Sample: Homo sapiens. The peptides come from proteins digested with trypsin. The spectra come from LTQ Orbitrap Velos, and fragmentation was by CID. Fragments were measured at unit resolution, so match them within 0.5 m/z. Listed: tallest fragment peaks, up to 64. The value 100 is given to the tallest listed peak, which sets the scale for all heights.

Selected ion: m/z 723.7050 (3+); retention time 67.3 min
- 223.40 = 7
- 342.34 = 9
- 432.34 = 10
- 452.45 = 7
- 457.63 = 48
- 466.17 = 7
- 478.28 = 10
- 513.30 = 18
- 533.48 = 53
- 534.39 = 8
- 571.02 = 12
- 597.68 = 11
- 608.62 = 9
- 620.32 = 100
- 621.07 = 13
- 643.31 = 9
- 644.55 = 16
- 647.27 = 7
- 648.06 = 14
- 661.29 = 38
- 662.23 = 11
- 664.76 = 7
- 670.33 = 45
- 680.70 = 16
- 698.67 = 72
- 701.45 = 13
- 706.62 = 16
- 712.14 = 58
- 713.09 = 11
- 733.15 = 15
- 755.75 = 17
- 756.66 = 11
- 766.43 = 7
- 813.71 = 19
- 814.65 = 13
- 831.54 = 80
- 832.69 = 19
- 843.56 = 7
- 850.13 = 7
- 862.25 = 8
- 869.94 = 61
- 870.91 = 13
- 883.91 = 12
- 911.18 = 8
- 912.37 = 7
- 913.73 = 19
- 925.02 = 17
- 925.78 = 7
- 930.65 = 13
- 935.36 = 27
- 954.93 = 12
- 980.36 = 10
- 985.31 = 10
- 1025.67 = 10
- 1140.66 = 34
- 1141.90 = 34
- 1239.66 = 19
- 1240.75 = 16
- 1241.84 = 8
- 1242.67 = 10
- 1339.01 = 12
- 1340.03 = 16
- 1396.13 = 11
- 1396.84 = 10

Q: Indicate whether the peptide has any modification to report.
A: No modifications to list.

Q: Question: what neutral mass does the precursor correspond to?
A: 2168.093 Da, from (m/z − 1.00728) × 3.

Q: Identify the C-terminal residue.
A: That is arginine (R).

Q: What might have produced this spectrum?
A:
1) LPPPSSDFLADVVGLQTEQR (confidence 99%)

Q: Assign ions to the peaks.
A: y3 at 432.34; y8++ at 466.17; b10++ at 513.30; y4 at 533.48; y4 isotope at 534.39; b11++ at 571.02; y11++ at 608.62; b12++ at 620.32; y5-H2O at 643.31; y5 at 661.29; y5 isotope at 662.23; y12++ at 664.76; b13++ at 670.33; b14++ at 698.67; y7 at 831.54; y7 isotope at 832.69; b17++ at 869.94; b18-H2O++ at 925.02; y8 at 930.65; y18++ at 980.36; b10 at 1025.67; b11 at 1140.66; b12 at 1239.66; b12 isotope at 1240.75

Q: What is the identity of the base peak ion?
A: mz=620.32; ion=b12++; description=the first 12 residues (LPPPSSDFLADV), charge 2+